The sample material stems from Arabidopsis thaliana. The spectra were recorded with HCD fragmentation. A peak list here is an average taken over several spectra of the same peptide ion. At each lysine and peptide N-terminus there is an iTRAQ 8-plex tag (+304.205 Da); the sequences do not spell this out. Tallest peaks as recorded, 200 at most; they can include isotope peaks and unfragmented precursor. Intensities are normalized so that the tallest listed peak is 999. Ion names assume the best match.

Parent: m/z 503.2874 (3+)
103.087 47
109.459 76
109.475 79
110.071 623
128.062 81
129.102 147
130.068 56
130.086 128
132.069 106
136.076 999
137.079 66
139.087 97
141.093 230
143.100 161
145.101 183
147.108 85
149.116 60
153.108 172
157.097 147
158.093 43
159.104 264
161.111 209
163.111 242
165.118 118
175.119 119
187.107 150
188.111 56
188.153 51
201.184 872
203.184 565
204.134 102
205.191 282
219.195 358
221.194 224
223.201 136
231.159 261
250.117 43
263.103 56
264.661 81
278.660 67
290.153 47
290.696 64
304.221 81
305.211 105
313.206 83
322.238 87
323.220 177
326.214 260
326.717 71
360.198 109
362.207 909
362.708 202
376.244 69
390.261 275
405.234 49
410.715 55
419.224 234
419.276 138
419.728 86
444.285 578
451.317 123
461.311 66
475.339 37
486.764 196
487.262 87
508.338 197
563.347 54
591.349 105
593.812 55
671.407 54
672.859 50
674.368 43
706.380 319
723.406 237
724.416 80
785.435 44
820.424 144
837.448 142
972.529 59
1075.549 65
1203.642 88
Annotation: imm Y = 136.076 | imm Y M+1 = 137.079 | b1²⁺ = 231.159 | tag ion = 305.211 | b3²⁺ = 362.207 | b3²⁺ M+1 = 362.708 | b4-NH3²⁺ = 410.715 | b4²⁺ = 419.224 | b4²⁺ M+1 = 419.728 | y1 = 451.317 | b1 = 461.311 | y2 = 508.338 | b2-NH3 = 591.349 | y3 = 671.407 | b3-NH3 = 706.380 | b3 = 723.406 | b3 M+1 = 724.416 | y4 = 785.435 | b4-NH3 = 820.424 | b4 = 837.448
Best hit: RFDNYGK (prob. 0.99)
PTMs: only the fixed ones | Share of listed intensity explained: 32% | Source protein: Photosystem I reaction center subunit III, chloroplastic (PSAF, Q9SHE8) | Species: Arabidopsis thaliana | Stretches of unproven order: F2-D3